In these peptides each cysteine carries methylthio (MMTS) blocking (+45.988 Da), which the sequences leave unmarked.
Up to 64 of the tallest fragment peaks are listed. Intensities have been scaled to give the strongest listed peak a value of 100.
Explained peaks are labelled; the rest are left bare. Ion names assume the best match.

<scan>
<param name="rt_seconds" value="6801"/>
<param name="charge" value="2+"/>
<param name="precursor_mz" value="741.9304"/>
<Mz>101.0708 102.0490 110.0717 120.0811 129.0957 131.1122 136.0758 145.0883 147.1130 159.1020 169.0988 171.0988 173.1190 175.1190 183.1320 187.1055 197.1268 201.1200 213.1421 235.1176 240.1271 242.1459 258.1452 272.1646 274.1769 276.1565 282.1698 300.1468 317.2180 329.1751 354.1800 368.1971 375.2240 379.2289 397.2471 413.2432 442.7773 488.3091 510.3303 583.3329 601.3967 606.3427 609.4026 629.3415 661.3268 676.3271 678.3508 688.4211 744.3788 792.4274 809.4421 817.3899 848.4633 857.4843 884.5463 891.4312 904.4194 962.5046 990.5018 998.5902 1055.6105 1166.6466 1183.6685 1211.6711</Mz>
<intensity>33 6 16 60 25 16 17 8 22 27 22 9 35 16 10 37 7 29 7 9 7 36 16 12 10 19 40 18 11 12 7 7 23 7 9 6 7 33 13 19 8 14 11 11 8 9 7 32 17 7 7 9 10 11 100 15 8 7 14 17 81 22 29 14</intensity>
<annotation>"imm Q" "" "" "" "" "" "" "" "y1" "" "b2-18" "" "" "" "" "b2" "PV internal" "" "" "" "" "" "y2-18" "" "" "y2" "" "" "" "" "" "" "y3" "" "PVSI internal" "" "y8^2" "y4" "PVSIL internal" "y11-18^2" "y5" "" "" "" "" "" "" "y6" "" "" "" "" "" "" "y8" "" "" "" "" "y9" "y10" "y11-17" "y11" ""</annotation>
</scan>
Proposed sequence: VSIQGNPVSILVEK
Posterior probability: 99%
Modifications: none
Calculated monoisotopic mass: 1481.8453 Da
Cleavages seen: 11 of 13
Observed mass: 1481.846 Da
Order taken from the database: V1-S2, P7-V8

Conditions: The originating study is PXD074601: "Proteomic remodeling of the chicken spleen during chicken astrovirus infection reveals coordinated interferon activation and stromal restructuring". This sample is of Gallus gallus origin. Sample details: strain: specific-pathogen-free White Leghorn; material: spleen; time: 4 days post-infection. Digestion was done with trypsin. The instrument used was Q Exactive.